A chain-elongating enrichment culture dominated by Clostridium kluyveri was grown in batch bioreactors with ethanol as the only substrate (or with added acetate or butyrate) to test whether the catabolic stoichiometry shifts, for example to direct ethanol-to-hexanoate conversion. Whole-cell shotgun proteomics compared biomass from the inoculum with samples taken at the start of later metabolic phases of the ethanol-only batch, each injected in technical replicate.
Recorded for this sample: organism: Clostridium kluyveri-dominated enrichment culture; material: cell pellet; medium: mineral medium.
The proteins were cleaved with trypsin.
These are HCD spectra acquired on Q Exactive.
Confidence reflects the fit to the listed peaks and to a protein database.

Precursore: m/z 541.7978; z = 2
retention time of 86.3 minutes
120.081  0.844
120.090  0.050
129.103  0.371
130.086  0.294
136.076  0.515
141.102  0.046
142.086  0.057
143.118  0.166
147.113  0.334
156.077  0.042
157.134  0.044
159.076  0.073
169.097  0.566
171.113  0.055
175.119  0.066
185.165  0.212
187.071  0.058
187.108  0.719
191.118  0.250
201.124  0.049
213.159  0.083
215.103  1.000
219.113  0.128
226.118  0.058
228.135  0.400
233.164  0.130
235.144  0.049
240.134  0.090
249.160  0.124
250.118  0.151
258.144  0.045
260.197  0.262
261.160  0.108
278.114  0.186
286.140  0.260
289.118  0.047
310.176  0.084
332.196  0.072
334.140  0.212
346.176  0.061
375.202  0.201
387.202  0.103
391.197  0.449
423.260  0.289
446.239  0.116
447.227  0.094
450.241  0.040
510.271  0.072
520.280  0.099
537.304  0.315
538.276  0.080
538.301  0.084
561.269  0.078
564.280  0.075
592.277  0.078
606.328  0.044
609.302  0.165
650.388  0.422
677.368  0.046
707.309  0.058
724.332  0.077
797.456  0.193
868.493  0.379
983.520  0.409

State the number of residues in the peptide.
9 residues.

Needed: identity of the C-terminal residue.
Lysine (K).

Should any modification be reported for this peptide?
No.

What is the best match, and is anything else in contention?
1) VDAFLNYIK [0.99]

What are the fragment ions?
147.113 (y1), 260.197 (y2), 423.260 (y3), 537.304 (y4), 650.388 (y5), 797.456 (y6), 868.493 (y7), 983.520 (y8), 215.103 (b2), 286.140 (b3), 129.103 (y1-H2O), 130.086 (y1-NH3), 520.280 (y4-NH3), 187.108 (a2), 258.144 (a3), 159.076 (int DA-CO), 187.071 (int DA), 191.118 (int AF-CO), 219.113 (int AF), 228.135 (int LN), 233.164 (int FL-CO), 250.118 (int NY-CO), 261.160 (int FL), 278.114 (int NY), 332.196 (int AFL), 334.140 (int DAF), 375.202 (int FLN), 391.197 (int LNY), 446.239 (int AFLN), 447.227 (int DAFL), 120.081 (F immonium), 136.076 (Y immonium)

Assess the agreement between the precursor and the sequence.
The m/z calculates to 541.7977, so the error is +0.2 ppm.

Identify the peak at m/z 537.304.
m/z 537.304 is y4: the last 4 residues (NYIK), charge 1+.

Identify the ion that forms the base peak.
The signal at m/z 215.103 corresponds to b2, namely the first 2 residues (VD), charge 1+.

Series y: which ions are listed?
y1, y2, y3, y4, y5, y6, y7 and y8.